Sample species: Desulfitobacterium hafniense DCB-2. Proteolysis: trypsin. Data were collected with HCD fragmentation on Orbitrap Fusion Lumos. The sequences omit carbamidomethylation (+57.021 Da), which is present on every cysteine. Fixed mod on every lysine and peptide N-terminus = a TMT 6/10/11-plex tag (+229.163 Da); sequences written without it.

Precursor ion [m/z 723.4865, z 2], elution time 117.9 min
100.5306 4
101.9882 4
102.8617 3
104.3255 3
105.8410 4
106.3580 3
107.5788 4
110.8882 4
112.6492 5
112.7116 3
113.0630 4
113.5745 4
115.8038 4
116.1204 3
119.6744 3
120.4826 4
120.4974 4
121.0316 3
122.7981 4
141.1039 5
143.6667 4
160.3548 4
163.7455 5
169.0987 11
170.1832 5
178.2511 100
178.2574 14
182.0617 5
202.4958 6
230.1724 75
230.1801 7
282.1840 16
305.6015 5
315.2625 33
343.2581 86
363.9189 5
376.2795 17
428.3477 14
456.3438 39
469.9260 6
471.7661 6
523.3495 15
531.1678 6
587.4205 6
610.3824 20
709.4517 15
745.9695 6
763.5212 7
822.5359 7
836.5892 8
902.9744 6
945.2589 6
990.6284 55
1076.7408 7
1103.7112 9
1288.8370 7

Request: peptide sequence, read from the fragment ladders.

Neutral precursor mass: 1444.958 Da, from m/z 723.4865 at charge 2+.

y fragments, read from the C-terminus, starting with one water and one proton (19.018):
y1 376.2795: +357.2617 = K(+229.16)
y2 523.3495: +147.0700 = F
y3 610.3824: +87.0329 = S
y4 709.4517: +99.0693 = V
y5 822.5359: +113.0842 = L/I
y7 990.6284: +168.0925 = a gap consistent with A + P
y8 1103.7112: +113.0828 = L/I
Taking the last y ion from MH+ leaves 342.25 = L/I with the terminal +229.16

b-ion ladder, read starting at the N-terminus, from a single proton (1.007):
b1 343.2581: +342.2508 = L/I with the terminal +229.16
b2 456.3438: +113.0857 = L/I
b 836.5892: +380.2454 = a gap, left open
Between the last b ion and the whole peptide (MH+ - H2O): 591.37 = a gap, left open

Result: LL(168.0925 Da)LVSFK, incomplete where a mass is shown. Mass does not tell L from I, so L stands for either.

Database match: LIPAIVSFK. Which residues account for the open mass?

168.0925 Da is PA, whose residues add up to 168.090.
Whole peptide: calculated 1444.942 Da, measured 1444.958.

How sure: 99%
Annotation:
| m/z | ion |
|---|---|
| 141.1039 | PA-CO internal |
| 169.0987 | PA internal |
| 230.1724 | tag ion |
| 282.1840 | IPA internal |
| 315.2625 | a1 |
| 343.2581 | b1 |
| 376.2795 | y1 |
| 428.3477 | a2 |
| 456.3438 | b2 |
| 523.3495 | y2 |
| 610.3824 | y3 |
| 709.4517 | y4 |
| 822.5359 | y5 |
| 836.5892 | b6 |
| 990.6284 | y7 |
| 1103.7112 | y8 |